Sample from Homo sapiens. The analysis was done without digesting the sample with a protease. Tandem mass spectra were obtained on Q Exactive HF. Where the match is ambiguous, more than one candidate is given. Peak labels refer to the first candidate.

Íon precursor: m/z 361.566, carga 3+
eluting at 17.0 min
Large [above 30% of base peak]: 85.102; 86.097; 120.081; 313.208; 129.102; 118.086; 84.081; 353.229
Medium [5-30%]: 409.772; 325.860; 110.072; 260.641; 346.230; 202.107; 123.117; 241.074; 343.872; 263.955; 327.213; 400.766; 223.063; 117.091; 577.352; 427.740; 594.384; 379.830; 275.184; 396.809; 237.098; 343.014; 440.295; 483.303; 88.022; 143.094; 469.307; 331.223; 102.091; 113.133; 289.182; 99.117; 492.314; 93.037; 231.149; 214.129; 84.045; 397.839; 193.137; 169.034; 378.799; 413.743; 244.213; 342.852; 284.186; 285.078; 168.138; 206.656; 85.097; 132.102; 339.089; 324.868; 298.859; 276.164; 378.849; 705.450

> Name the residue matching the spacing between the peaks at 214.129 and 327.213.
The difference is 113.084, which corresponds to leucine or isoleucine (L/I), residue mass 113.084.

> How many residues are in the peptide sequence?
A total of 9 residues.

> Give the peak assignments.
y1 +V	118.086
b2 +GR	214.129
b3 +I	327.213
b4 +I	440.295
b5 +H	577.352
b5++	289.182
b6 +K	705.450
b6++	353.229
b7++ +L	409.772
b8++ +F	483.303
b7-H2O++	400.766
K-NH3 immonium	84.081
L/I immonium	86.097
H immonium	110.072
F immonium	120.081

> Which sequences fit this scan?
GRIIHKLFV
Confidence: very strong

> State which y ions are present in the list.
y1.